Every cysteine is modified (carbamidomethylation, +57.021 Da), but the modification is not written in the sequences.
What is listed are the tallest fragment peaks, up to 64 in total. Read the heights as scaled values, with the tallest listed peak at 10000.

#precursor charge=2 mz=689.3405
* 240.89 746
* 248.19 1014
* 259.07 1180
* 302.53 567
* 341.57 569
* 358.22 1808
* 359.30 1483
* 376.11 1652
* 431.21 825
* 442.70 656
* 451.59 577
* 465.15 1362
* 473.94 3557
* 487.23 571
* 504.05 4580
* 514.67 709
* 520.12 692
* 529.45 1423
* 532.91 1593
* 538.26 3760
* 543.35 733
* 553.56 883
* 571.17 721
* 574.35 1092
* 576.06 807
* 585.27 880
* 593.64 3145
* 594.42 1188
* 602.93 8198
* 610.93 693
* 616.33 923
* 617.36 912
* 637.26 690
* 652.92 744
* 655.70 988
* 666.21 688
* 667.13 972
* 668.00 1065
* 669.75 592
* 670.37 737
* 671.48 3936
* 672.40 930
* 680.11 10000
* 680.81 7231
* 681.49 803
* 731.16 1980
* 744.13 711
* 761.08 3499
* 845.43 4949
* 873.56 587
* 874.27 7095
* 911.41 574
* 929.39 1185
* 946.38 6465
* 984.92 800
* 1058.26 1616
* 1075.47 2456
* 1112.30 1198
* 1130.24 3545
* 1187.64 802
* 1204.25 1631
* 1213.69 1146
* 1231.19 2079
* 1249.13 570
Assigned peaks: y(2) 248.19 | y(3) 376.11 | y(4) 504.05 | y(6) 731.16 | y(7) 845.43 | y(8) 946.38 | y(8)(2+) 473.94 | y(9) 1075.47 | y(9)(2+) 538.26 | y(10) 1204.25 | y(10)(2+) 602.93 | b(4) 532.91 | b(6) 761.08 | b(7) 874.27 | b(9) 1130.24 | b(10) 1231.19 | b(10)(2+) 616.33 | y(4)-NH3 487.23 | y(8)-NH3 929.39 | y(9)-NH3 1058.26 | b(6)-NH3 744.13 | b(9)-H2O 1112.30 | precursor-H2O(2+) 680.11
Suggested sequence: [Acetyl]-MEETNNIKQTK (prob. 99%)
Mods: acetylation on the N-terminus; Molecular formula: C56H96N16O22S; Calculated mass: 1376.6606 Da; Precursor mass error: +4.3 ppm; Order not fixed by the main ion series: none

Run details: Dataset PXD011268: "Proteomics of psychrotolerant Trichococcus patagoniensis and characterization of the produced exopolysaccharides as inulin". Derived from Trichococcus patagoniensis. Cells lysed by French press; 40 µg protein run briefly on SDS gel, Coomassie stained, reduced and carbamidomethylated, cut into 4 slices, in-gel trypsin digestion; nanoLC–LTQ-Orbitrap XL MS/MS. Peptides were produced with trypsin as the protease. Precursor fragmentation: CID. Low-resolution MS/MS; allow 0.5 m/z on fragment masses.